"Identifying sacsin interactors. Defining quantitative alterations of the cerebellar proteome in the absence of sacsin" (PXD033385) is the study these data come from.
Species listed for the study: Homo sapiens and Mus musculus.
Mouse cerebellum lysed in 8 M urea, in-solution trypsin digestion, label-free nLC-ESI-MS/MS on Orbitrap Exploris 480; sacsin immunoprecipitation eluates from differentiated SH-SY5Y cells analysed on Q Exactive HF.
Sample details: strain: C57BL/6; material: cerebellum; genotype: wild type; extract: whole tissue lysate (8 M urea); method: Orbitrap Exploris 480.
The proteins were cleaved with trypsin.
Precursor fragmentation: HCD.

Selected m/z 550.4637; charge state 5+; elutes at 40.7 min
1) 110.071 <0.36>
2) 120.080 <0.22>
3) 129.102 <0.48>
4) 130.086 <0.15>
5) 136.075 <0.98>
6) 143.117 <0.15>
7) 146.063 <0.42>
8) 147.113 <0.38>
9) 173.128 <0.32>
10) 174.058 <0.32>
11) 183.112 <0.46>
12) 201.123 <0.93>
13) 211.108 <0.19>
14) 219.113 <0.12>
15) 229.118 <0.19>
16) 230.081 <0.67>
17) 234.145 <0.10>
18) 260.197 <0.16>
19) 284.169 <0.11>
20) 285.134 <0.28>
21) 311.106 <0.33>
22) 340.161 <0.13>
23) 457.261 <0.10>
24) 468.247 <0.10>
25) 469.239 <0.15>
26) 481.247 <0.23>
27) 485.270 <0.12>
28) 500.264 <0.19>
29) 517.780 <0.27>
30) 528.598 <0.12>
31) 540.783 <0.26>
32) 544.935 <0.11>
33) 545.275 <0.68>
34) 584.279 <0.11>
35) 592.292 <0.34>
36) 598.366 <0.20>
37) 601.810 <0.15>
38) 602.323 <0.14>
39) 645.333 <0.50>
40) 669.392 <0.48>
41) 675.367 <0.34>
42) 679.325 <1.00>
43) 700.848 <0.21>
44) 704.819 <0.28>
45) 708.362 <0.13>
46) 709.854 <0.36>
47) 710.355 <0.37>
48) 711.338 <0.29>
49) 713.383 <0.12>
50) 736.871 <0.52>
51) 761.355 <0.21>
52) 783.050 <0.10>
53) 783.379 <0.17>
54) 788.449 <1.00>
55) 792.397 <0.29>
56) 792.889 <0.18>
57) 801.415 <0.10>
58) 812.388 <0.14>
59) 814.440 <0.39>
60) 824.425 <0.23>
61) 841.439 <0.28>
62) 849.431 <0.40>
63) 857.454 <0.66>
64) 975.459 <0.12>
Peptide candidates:
1. [+42.0106]-MDLQRPDSYQGGAGPHFSEHVLHK (prob. 90%)
Mods: acetylation on the N-terminus; Elemental formula: C120H178N36O37S; Calculated monoisotopic mass: 2747.2874 Da; Mass error: -1.9 ppm; Matched intensity: 22%; Backbone bonds with an ion: 7 of 23; Taxon: Mus musculus; Observed mass: 2747.282 Da; Order taken from the database: D2-L3, Q4-P6, D7-Q10, G12-L22
Ions assigned: imm H = 110.071, imm F = 120.080, y1-H2O = 129.102, y1-NH3 = 130.086, imm Y = 136.075, a1 = 146.063, y1 = 147.113, b1 = 174.058, y2 = 284.169, y13++ = 708.362, y14++ = 736.871, y21+++ = 783.050, b6 = 783.379
Probably mixed in: KADIGIAMGISGSDVSK (3+), giving y2 = 234.145, b5 = 485.270, y6 = 592.292, b7 = 669.392, y7 = 679.325, y9 = 849.431, b9 = 857.454